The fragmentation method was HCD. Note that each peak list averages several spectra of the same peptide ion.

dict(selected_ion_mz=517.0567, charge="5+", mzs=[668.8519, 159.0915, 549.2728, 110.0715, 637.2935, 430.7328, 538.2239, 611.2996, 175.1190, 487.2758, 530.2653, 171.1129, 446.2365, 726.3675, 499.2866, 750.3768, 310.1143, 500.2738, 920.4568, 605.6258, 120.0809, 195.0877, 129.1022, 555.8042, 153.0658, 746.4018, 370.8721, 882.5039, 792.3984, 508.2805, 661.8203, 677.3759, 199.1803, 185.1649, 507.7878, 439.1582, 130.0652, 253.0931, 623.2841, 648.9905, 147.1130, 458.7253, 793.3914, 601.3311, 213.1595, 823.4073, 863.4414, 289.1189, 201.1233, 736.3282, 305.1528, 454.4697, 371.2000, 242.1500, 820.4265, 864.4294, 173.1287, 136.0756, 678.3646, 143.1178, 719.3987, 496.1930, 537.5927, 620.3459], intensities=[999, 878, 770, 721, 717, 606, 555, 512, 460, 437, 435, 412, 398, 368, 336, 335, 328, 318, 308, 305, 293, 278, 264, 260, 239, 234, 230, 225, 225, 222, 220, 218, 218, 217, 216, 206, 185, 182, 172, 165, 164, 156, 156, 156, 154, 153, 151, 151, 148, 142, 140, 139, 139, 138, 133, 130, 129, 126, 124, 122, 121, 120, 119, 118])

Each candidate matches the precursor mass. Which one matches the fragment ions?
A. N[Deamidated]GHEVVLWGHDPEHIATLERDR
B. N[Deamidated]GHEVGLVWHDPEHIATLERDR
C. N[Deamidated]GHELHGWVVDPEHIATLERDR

A, sequence N[Deamidated]GHEVVLWGHDPEHIATLERDR.

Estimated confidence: 99%
Peak labels: 175.1190 y1 +R, 430.7328 y7 2+, 487.2758 y8 2+ +I, 555.8042 y9 2+ +H, 370.8721 y9 3+, 668.8519 y11 2+ +PE, 726.3675 y12 2+ +D, 530.2653 y13 3+ +H, 823.4073 y14 2+ +G, 549.2728 y14 3+, 611.2996 y15 3+ +W, 648.9905 y16 3+ +L, 310.1143 b3 +N[Deamidated]GH, 439.1582 b4 +E, 538.2239 b5 +V, 637.2935 b6 +V, 750.3768 b7 +L, 623.2841 b11 2+, 736.3282 b13 2+ +PE, 185.1649 internal-VL-CO, 195.0877 internal-GH, 213.1595 internal-VL, 253.0931 internal-HD, 496.1930 internal-WGHD, 110.0715 immonium H, 159.0915 immonium W, 371.2000 y9 3+ M+1